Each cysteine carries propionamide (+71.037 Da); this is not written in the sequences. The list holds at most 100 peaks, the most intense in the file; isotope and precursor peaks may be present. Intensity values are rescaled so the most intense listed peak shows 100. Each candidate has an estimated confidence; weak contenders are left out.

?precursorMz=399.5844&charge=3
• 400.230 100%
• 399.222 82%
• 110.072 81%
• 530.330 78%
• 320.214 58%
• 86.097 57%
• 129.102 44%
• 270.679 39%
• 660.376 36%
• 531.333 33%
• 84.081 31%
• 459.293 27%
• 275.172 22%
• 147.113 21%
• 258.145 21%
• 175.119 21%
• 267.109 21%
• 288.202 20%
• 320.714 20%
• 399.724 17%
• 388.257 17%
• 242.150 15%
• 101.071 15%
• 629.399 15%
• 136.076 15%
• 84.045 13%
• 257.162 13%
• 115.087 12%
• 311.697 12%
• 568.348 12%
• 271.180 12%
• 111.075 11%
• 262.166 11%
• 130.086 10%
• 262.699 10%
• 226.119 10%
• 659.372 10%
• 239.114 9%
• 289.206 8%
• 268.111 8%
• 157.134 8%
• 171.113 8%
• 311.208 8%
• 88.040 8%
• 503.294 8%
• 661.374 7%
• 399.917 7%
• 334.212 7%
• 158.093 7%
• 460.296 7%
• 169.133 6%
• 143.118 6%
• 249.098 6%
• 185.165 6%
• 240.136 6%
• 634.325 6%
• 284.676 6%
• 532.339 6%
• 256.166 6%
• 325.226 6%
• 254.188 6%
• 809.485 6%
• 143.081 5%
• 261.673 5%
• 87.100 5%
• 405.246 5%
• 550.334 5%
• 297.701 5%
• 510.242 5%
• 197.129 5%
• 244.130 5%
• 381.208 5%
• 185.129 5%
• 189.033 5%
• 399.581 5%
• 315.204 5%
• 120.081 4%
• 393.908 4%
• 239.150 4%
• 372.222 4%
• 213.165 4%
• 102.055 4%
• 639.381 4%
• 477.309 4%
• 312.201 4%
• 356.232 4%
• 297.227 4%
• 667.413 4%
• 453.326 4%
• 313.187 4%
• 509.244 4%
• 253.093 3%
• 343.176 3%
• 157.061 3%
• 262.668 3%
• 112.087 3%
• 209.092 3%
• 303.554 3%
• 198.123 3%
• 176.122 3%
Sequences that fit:
#1 N[Deamidated]KKPVVAAIQK, 0.99
Modified residues: deamidation on N1
Monoisotopic mass: 1195.7289 Da
Bond coverage: 8 of 10
Taxon: Bos taurus
Order taken from the database: N1-K2, P4-V5
Peak annotations: 530.33: y5, 86.10: immonium L/I, 129.10: y1-H2O, 531.33: y5 iso1, 84.08: immonium K-NH3, 459.29: y4, 275.17: y2, 147.11: y1, 258.15: y2-NH3, 388.26: y3, 242.15: internal-VAA, 101.07: immonium Q, 629.40: y6, 84.05: immonium Q-NH3, 257.16: y2-H2O, 568.35: b5, 130.09: y1-NH3, 226.12: b2-H2O, 88.04: a1, 334.21: b6²⁺, 460.30: y4 iso1, 284.68: b5²⁺, 532.34: y5 iso2, 256.17: internal-AAI, 325.23: internal-KPV, 809.49: b8, 87.10: immonium L/I iso1, 405.25: b8²⁺, 550.33: b5-H2O, 244.13: b2, 315.20: y6²⁺, 393.91: parent-NH3³⁺, 372.22: b3, 477.31: y9²⁺, 667.41: b6, 313.19: internal-AIQ

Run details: This sample is of Bos taurus origin. Conditions of this sample: strain: German Holstein; material: kidney cortex and medulla; medium: total mixed ration, 15% crude protein. The peptides result from digestion with trypsin. For these measurements the instrument was Q Exactive HF.